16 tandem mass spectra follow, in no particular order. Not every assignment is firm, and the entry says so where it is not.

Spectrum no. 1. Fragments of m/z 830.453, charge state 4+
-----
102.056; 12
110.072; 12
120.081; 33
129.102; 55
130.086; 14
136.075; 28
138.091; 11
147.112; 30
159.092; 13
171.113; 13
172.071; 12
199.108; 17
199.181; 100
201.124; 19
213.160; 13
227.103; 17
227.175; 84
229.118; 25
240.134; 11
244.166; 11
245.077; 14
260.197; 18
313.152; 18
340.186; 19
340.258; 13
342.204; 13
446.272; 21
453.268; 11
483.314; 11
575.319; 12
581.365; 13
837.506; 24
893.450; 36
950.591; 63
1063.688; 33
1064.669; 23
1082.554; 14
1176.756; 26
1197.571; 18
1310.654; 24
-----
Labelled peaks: 147.11 -> y1+ | 260.20 -> y2+ | 446.27 -> y3+ | 575.32 -> y4+ | 1082.55 -> y8+ | 1197.57 -> y9+ | 1310.65 -> y10+ | 893.45 -> y14++ | 227.18 -> b2+ | 340.26 -> b3+ | 483.31 -> b4+ | 837.51 -> b7+ | 950.59 -> b8+ | 1063.69 -> b9+ | 1176.76 -> b10+ | 129.10 -> y1-H2O+ | 130.09 -> y1-NH3+ | 199.18 -> a2+ | 171.11 -> int PT-CO | 199.11 -> int PT | 201.12 -> int LD-CO | 227.10 -> int PE | 229.12 -> int LD | 245.08 -> int DE | 313.15 -> int PTN | 340.19 -> int PEI | 342.20 -> int LLD | 453.27 -> int PEIL | 102.06 -> Imm-E | 110.07 -> Imm-H | 136.08 -> Imm-Y | 159.09 -> Imm-W
Peptide call: LLLE(me)KPEILLLDEPTNYLDEQHIEWLK (prob. 0.80); LLLEKPE(me)ILLLDEPTNYLDEQHIEWLK (prob. 0.10)
Source protein: Uncharacterized ABC transporter ATP-binding protein YfmM (yfmM, O34512) | Protein's organism: Bacillus subtilis

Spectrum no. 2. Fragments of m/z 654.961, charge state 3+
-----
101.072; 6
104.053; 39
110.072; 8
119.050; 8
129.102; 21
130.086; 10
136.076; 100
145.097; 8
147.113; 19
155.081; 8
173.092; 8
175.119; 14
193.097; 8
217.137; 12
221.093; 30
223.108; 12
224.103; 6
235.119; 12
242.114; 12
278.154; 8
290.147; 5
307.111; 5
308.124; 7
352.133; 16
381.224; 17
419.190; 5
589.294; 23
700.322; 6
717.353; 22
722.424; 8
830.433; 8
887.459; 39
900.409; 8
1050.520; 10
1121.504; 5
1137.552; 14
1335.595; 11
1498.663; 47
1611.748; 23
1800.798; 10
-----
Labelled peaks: 147.11 -> y1+ | 278.15 -> y2+ | 1121.50 -> y10+ | 1335.60 -> y12+ | 1498.66 -> y13+ | 1611.75 -> y14+ | 900.41 -> y16++ | 221.09 -> b2+ | 352.13 -> b3+ | 129.10 -> y1-H2O+ | 130.09 -> y1-NH3+ | 193.10 -> a2+ | 104.05 -> Imm-M | 136.08 -> Imm-Y
Peptide call: YGMIYVDRDNE(me)GNGSMK (prob. 0.35); YGMIYVDR(me)DNEGNGSMK (prob. 0.25); YGMIYVDRD(me)NEGNGSMK (prob. 0.20)
Source protein: Aryl-phospho-beta-D-glucosidase BglA (bglA, P42973) | Protein's organism: Bacillus subtilis

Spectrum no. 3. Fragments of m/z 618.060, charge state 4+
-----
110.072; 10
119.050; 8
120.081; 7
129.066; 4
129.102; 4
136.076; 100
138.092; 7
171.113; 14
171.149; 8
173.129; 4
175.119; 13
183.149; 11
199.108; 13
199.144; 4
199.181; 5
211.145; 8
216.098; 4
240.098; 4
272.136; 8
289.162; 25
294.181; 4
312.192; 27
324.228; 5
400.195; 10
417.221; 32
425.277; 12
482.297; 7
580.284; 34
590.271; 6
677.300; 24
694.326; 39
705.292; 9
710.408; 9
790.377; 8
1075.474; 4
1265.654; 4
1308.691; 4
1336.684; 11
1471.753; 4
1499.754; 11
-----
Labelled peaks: 175.12 -> y1+ | 289.16 -> y2+ | 417.22 -> y3+ | 580.28 -> y4+ | 694.33 -> y5+ | 199.11 -> b2+ | 312.19 -> b3+ | 425.28 -> b4+ | 482.30 -> b5+ | 710.41 -> b7+ | 1265.65 -> b11+ | 1336.68 -> b12+ | 1499.75 -> b13+ | 272.14 -> y2-NH3+ | 400.20 -> y3-NH3+ | 677.30 -> y5-NH3+ | 790.38 -> y6-NH3+ | 294.18 -> b3-H2O+ | 171.11 -> a2+ | 1308.69 -> a12+ | 1471.75 -> a13+ | 183.15 -> int PI-CO | 211.15 -> int PI | 324.23 -> int PIL | 110.07 -> Imm-H | 136.08 -> Imm-Y
Peptide call: TPILGLDVW(kyn)EHAYYLNYQNR (prob. 0.85)
Monoisotopic mass: 2468.2125 Da | Source protein: Superoxide dismutase [Mn] (sodA, P54375) | Protein's organism: Bacillus subtilis

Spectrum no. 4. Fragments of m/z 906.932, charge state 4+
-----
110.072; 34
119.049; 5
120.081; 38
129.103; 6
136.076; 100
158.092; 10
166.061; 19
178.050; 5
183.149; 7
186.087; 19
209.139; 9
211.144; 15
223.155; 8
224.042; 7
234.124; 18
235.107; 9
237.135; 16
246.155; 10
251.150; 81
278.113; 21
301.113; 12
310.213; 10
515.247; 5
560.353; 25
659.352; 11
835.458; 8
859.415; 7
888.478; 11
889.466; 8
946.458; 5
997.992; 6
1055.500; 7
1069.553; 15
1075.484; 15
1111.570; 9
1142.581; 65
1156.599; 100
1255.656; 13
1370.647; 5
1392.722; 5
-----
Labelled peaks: 246.16 -> y2+ | 659.35 -> y6+ | 859.42 -> y8+ | 946.46 -> y9+ | 1156.60 -> y11+ | 1255.66 -> y12+ | 1392.72 -> y13+ | 1055.50 -> y29+++ | 251.15 -> b2+ | 560.35 -> b5+ | 835.46 -> b7+ | 1069.55 -> b9+ | 158.09 -> y1-NH3+ | 888.48 -> b8-H2O+ | 223.16 -> a2+ | 183.15 -> int PL-CO | 186.09 -> int NA | 209.14 -> int VH-CO | 211.14 -> int PL | 235.11 -> int AY | 237.14 -> int VH | 278.11 -> int YN | 301.11 -> int NAD | 310.21 -> int PLV | 110.07 -> Imm-H | 120.08 -> Imm-F | 136.08 -> Imm-Y
Peptide call: LHPLVC[+71.0371]TAYNADFDGDQMAVHVPLSAEAQAE[+14.0157]AR (prob. 0.35)

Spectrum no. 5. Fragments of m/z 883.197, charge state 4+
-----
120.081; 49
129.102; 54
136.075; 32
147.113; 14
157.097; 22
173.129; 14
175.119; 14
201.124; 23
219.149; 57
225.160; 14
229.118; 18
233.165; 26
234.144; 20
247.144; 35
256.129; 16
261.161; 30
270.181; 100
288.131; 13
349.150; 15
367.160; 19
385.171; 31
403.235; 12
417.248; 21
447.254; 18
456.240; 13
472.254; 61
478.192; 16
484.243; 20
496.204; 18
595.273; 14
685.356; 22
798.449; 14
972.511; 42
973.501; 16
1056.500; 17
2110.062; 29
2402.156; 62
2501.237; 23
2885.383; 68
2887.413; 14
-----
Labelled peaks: 147.11 -> y1+ | 234.14 -> y2+ | 447.25 -> y4+ | 2110.06 -> y19+ | 2402.16 -> y21+ | 2501.24 -> y22+ | 157.10 -> b2+ | 270.18 -> b3+ | 417.25 -> b4+ | 2885.38 -> b26+ | 129.10 -> a2+ | 201.12 -> int VE-CO | 219.15 -> int FV-CO | 229.12 -> int VE | 233.17 -> int IF-CO | 247.14 -> int FV | 256.13 -> int PGT | 261.16 -> int IF | 385.17 -> int EPGT | 120.08 -> Imm-F | 136.08 -> Imm-Y
Peptide call: GVIFVEPGTEVYEGMIVGE(me)HNRDNDLVVNVSK (prob. 0.10); GVIFVEPGTEVYEGMIVGEHNR(me)DNDLVVNVSK (prob. 0.05); GVIFVEPGTEVYEGMIVGEHNRD(me)NDLVVNVSK (prob. 0.05); GVIFVEPGTEVYEGMIVGEHNRDND(me)LVVNVSK (prob. 0.05)

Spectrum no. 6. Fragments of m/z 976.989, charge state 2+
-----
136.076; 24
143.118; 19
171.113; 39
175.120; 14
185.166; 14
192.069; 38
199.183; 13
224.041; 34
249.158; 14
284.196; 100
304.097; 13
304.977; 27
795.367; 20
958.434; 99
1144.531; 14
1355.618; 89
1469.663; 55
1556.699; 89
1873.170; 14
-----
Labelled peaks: no assignments
Peptide call: no confident match

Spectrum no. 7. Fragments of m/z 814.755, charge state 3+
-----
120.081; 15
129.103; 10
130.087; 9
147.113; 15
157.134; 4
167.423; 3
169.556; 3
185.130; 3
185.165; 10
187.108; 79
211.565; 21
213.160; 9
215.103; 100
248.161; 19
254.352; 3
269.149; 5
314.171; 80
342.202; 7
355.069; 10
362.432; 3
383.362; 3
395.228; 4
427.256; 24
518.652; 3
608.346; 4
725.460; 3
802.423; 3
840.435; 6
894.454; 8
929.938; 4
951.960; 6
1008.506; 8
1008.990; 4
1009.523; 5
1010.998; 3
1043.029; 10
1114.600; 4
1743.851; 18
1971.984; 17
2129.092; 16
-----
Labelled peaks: 147.11 -> y1+ | 248.16 -> y2+ | 395.23 -> y3+ | 608.35 -> y6+ | 840.44 -> y8+ | 894.45 -> y17++ | 951.96 -> y18++ | 1008.51 -> y19++ | 2129.09 -> y20+ | 1114.60 -> y21++ | 215.10 -> b2+ | 314.17 -> b3+ | 427.26 -> b4+ | 129.10 -> y1-H2O+ | 130.09 -> y1-NH3+ | 187.11 -> a2+ | 185.17 -> int VL-CO | 213.16 -> int VL | 342.20 -> int LLD | 120.08 -> Imm-F
Peptide call: DVVLLDVTPLSLGIETMGGVFTK plus a calcium ion in place of two protons (+37.947 Da), site not determined (prob. 0.40)

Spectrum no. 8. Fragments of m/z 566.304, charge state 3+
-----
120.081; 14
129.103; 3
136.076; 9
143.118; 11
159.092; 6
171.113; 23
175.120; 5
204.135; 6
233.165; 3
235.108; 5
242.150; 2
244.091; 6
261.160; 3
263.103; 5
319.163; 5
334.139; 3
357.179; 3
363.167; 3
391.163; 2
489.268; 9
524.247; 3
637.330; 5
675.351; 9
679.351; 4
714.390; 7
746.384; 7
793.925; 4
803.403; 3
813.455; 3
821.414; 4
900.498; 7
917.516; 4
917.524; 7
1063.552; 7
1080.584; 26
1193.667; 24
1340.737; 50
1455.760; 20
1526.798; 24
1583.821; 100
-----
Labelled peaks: no assignments
Peptide call: no peptide assigned

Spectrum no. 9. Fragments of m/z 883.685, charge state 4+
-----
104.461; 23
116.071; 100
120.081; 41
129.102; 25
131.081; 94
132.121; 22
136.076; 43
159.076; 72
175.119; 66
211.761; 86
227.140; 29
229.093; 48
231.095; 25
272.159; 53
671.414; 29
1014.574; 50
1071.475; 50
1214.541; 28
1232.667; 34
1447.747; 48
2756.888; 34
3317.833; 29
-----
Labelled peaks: no assignments
Peptide call: unknown

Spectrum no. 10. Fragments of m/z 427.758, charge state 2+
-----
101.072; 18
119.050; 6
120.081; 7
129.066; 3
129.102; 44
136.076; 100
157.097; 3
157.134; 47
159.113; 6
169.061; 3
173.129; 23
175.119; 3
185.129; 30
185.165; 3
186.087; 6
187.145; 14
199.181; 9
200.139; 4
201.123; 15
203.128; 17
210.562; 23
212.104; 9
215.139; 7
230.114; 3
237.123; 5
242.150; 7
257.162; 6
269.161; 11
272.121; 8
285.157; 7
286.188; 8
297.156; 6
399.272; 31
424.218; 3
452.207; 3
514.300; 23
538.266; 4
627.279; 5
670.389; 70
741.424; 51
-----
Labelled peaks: 286.19 -> y2+ | 399.27 -> y3+ | 514.30 -> y4+ | 670.39 -> y6+ | 741.42 -> y7+ | 185.13 -> b2+ | 242.15 -> b3+ | 269.16 -> y2-NH3+ | 157.13 -> a2+ | 101.07 -> int AG-CO | 129.07 -> int AG | 129.10 -> int GV-CO | 157.10 -> int GV
Peptide call: IAGVDIPR(me) (prob. 0.70)

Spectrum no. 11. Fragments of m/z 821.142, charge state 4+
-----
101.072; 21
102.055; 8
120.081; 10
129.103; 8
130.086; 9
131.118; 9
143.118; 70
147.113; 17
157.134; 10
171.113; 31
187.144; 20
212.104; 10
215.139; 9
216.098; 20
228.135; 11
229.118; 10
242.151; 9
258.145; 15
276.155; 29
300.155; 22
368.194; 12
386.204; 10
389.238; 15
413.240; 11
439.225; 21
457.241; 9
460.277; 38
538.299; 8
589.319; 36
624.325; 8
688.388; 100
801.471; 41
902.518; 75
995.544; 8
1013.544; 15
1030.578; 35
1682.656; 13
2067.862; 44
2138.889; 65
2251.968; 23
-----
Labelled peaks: 147.11 -> y1+ | 276.16 -> y2+ | 389.24 -> y3+ | 460.28 -> y4+ | 589.32 -> y5+ | 688.39 -> y6+ | 801.47 -> y7+ | 902.52 -> y8+ | 1030.58 -> y9+ | 171.11 -> b2+ | 386.20 -> b4+ | 457.24 -> b5+ | 2067.86 -> b21+ | 2138.89 -> b22+ | 2251.97 -> b23+ | 129.10 -> y1-H2O+ | 130.09 -> y1-NH3+ | 258.15 -> y2-H2O+ | 1013.54 -> y9-NH3+ | 368.19 -> b4-H2O+ | 439.23 -> b5-H2O+ | 538.30 -> b6-H2O+ | 143.12 -> a2+ | 187.14 -> int TI-CO | 212.10 -> int PN | 215.14 -> int TI | 216.10 -> int NT | 228.14 -> int LN | 229.12 -> int VE | 242.15 -> int LQ | 300.16 -> int VEA | 413.24 -> int IVEA | 101.07 -> Imm-Q | 102.06 -> Imm-E | 120.08 -> Imm-F
Peptide call: GLNTAVGDEGGFAPNLGSNEEALQTIVEAIEK and a calcium ion in place of two protons (+37.947 Da), position not fixed by the fragments (prob. 0.40)

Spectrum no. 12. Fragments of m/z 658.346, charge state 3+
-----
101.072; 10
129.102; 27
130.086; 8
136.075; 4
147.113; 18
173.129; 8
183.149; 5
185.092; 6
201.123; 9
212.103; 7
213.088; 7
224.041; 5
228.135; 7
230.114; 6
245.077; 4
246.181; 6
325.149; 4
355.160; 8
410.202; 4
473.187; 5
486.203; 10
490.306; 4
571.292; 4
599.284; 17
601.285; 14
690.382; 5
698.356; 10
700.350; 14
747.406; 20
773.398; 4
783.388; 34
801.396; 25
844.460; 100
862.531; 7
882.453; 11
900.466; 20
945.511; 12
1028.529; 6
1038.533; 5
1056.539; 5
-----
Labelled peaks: 147.11 -> y1+ | 246.18 -> y2+ | 490.31 -> y4+ | 690.38 -> y6+ | 747.41 -> y7+ | 844.46 -> y8+ | 945.51 -> y9+ | 601.29 -> b5+ | 700.35 -> b6+ | 801.40 -> b7+ | 900.47 -> b8+ | 1028.53 -> b9+ | 129.10 -> y1-H2O+ | 130.09 -> y1-NH3+ | 1056.54 -> y10-NH3+ | 783.39 -> b7-H2O+ | 882.45 -> b8-H2O+ | 173.13 -> int VT-CO | 201.12 -> int VT | 212.10 -> int PGG | 228.14 -> int VQ | 230.11 -> int QT | 245.08 -> int DE | 355.16 -> int PGGE(me) | 473.19 -> int VDEE | 486.20 -> int PGGE(me)M | 599.28 -> int PGGE(me)ML | 101.07 -> Imm-Q
Peptide call: KVDEEVTVQTPGGE(me)MLVK (prob. 0.85)
Monoisotopic mass: 1972.0187 Da | Source protein: Transcription elongation factor GreA (greA, P80240) | Protein's organism: Bacillus subtilis

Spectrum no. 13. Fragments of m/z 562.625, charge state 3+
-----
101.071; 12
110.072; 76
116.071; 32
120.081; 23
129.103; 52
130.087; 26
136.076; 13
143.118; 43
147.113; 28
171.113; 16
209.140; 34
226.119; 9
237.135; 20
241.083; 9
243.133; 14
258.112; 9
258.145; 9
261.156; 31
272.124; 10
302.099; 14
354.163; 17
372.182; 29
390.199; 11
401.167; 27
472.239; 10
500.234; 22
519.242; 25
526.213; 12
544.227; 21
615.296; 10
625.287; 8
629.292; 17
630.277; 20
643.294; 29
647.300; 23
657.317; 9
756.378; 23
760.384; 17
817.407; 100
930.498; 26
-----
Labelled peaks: no assignments
Peptide call: unassigned

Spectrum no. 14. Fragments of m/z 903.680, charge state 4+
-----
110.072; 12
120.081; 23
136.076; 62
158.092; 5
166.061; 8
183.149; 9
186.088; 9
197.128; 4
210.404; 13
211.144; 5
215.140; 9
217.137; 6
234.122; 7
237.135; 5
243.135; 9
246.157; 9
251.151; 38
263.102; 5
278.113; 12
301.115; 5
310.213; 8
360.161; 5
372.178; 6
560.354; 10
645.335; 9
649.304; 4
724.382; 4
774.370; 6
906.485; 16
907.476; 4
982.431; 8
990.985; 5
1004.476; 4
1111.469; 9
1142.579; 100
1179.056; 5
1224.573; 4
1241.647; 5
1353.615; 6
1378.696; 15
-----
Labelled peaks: 246.16 -> y2+ | 645.34 -> y6+ | 774.37 -> y7+ | 1142.58 -> y11+ | 1241.65 -> y12+ | 1378.70 -> y13+ | 1179.06 -> y22++ | 251.15 -> b2+ | 560.35 -> b5+ | 906.49 -> b8+ | 158.09 -> y1-NH3+ | 183.15 -> int PL-CO | 186.09 -> int NA | 197.13 -> int VP | 211.14 -> int PL | 237.14 -> int VH | 263.10 -> int DF | 278.11 -> int YN | 301.12 -> int NAD | 310.21 -> int PLV | 110.07 -> Imm-H | 120.08 -> Imm-F | 136.08 -> Imm-Y
Peptide call: LHPLVC[+71.0371]TAYNADFDGDQMAVHVPLSAEAQAEAR with an M+1 precursor (prob. 0.70); LHPLVC[+71.0371]TAYN[+0.9840]ADFDGDQMAVHVPLSAEAQAEAR (prob. 0.10); LHPLVC[+71.0371]TAYNADFDGDQ[+0.9840]MAVHVPLSAEAQAEAR (prob. 0.05)
Source protein: DNA-directed RNA polymerase subunit beta' (rpoC, P37871) | Protein's organism: Bacillus subtilis

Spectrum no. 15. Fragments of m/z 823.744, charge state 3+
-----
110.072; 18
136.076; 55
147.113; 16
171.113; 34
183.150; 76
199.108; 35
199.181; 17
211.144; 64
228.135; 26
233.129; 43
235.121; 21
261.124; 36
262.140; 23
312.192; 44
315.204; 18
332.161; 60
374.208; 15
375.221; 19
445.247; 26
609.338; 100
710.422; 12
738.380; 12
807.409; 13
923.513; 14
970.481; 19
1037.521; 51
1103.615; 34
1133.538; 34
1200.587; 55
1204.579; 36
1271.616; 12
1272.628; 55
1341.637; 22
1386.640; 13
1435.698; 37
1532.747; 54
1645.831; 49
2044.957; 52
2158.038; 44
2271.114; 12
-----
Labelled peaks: 807.41 -> y6+ | 970.48 -> y7+ | 1133.54 -> y8+ | 1204.58 -> y9+ | 1341.64 -> y10+ | 2044.96 -> y16+ | 2158.04 -> y17+ | 2271.11 -> y18+ | 199.11 -> b2+ | 312.19 -> b3+ | 171.11 -> a2+ | 110.07 -> Imm-H | 136.08 -> Imm-Y
Peptide call: TPILGLDVW(kyn)EHAYYLNYQNR (prob. 0.35)

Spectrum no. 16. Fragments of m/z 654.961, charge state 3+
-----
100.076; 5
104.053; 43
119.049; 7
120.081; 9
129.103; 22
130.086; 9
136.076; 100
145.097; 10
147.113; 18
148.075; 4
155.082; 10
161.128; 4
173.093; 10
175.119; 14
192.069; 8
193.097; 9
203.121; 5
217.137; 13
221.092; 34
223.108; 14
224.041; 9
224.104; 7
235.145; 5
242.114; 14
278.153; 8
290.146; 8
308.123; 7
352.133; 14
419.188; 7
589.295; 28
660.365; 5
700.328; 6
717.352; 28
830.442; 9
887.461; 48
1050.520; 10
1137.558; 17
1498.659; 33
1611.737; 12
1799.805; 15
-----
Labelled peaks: 147.11 -> y1+ | 278.15 -> y2+ | 1498.66 -> y13+ | 1611.74 -> y14+ | 1799.81 -> y16+ | 221.09 -> b2+ | 352.13 -> b3+ | 129.10 -> y1-H2O+ | 130.09 -> y1-NH3+ | 193.10 -> a2+ | 104.05 -> Imm-M | 136.08 -> Imm-Y
Peptide call: YGMIYVDRDNE(me)GNGSMK (prob. 0.15); YGMIYVDR(me)DNEGNGSMK (prob. 0.10); YGMIYVD(me)RDNEGNGSMK (prob. 0.05); YGMIYVDRD(me)NEGNGSMK (prob. 0.05)

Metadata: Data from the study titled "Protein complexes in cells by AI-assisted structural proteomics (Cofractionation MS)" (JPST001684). Taxon: Bacillus subtilis subsp. subtilis str. 168. Proteolysis was carried out with trypsin. Spectrometer: Q Exactive.